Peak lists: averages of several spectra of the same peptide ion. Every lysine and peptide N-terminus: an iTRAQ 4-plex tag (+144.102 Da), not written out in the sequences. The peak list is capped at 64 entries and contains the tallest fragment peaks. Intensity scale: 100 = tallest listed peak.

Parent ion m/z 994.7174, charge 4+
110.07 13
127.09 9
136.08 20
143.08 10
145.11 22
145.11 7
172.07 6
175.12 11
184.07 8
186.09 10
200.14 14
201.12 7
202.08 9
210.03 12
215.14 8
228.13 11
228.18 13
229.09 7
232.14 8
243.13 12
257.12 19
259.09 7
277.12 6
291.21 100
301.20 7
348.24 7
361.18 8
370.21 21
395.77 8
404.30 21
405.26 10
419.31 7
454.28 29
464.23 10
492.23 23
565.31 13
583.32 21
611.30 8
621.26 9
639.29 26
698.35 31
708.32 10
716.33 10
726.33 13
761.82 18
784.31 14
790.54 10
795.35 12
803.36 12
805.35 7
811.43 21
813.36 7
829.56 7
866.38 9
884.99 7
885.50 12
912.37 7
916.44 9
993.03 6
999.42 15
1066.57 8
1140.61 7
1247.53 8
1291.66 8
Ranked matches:
1. ESMFSSADGQGNFEEMESSKEITQNLIDEYK: 90%
Formula: C161[13C]9H263N40[15N]3O62S2
Calculated mass: 3974.8403 Da
Share of listed intensity explained: 56%
Backbone bonds with an ion: 11 of 30
Fragment matches: 291.21 is y1, 698.35 is y4, 454.28 is y2, 639.29 is b4, 492.23 is b3, 145.11 is tag ion, 583.32 is y3, 811.43 is y5, 136.08 is imm Y, 999.42 is b8, 200.14 is int(NL-CO), 565.31 is y3-H2O, 726.33 is b5, 243.13 is int(EI), 795.35 is b6-H2O, 228.13 is int(NL), 464.23 is a3, 186.09 is int(GQ), 708.32 is b5-H2O, 866.38 is b7-H2O, 611.30 is a4, 215.14 is int(IT), 361.18 is b2, 259.09 is int(EE), 813.36 is b6, 277.12 is int(FE), 172.07 is int(GN)

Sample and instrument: The sample was sourced from Plasmodium falciparum. How were the ions fragmented? By HCD.